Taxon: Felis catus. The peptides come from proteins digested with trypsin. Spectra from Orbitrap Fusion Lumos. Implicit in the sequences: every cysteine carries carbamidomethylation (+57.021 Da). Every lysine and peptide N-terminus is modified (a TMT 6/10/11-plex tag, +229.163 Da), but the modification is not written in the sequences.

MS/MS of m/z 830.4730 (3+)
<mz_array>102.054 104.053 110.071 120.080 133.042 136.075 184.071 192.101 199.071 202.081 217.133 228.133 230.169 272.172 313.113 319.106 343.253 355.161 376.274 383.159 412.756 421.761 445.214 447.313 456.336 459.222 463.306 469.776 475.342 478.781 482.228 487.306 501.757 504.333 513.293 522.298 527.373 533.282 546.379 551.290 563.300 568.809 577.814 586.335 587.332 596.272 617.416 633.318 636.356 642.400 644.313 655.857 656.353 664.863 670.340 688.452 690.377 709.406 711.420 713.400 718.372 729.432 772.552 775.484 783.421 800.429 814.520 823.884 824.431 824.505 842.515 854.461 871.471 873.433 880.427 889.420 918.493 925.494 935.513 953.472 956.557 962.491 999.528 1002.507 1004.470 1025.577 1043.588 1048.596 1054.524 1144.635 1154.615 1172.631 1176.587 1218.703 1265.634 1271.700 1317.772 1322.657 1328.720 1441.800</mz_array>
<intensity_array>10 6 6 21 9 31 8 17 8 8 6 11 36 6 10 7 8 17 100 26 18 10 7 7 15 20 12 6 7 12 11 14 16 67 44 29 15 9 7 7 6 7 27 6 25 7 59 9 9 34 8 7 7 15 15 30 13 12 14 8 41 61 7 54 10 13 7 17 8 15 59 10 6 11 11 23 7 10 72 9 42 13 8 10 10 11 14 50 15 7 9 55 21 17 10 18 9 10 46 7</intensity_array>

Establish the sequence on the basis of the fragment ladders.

Precursor m/z = 830.4730, charge = 3+, neutral mass = 2488.397 Da.

y ions, from the C-terminus, starting at water plus a proton (19.018):
y1 376.274: +357.256 = K(+229.16)
y2 504.333: +128.059 = Q
y3 617.416: +113.083 = L/I
y4 688.452: +71.036 = A
y5 775.484: +87.032 = S
y6 935.513: +160.029 = C(+57.02)
y7 1048.596: +113.083 = L/I
y9 1218.703: +170.107 = a gap, perhaps A + V, or G + L/I
y10 1317.772: +99.069 = V
From the final y ion to the whole peptide (MH+): 1171.63 = an unassigned stretch

In the b series, reading runs from the N-terminus and begins at a proton (1.007):
b1 343.253: +342.246 = L/I with the terminal +229.16
b2 456.336: +113.083 = L/I
b3 527.373: +71.037 = A
b4 642.400: +115.027 = D
b5 729.432: +87.032 = S
b6 842.515: +113.083 = L/I
b7 956.557: +114.042 = N
b8 1043.588: +87.031 = S
b9 1172.631: +129.043 = E
b10 1271.700: +99.069 = V
b11 1328.720: +57.020 = G
b12 1441.800: +113.080 = L/I

Peptide match ILADSINSEVGILCSALQK; calc. mass 2488.398 Da. Caveat: nothing in these steps tells L from I.

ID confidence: very strong
Explained peaks: 102.054 immonium E, 133.042 immonium C(cam), 184.071 internal-NS-H2O, 202.081 internal-NS, 228.133 internal-IN, 230.169 cleaved tag, 319.106 internal-CSA, 343.253 b1, 376.274 y1, 456.336 b2, 487.306 y2-NH3, 504.333 y2, 527.373 b3, 617.416 y3, 642.400 b4, 688.452 y4, 711.420 b5-H2O, 729.432 b5, 775.484 y5, 814.520 a6, 824.505 b6-H2O, 842.515 b6, 918.493 y6-NH3, 935.513 y6, 956.557 b7, 1025.577 b8-H2O, 1043.588 b8, 1048.596 y7, 1144.635 a9, 1154.615 b9-H2O, 1172.631 b9, 1218.703 y9, 1271.700 b10, 1317.772 y10, 1328.720 b11, 1441.800 b12
Probably mixed in: ADFPDNIVIASIMCSYSK (3+, m/z 830.43): 463.306 y2, 563.300 b3, 713.400 y4, 873.433 y5, 889.420 b6, 1002.507 b7, 1004.470 y6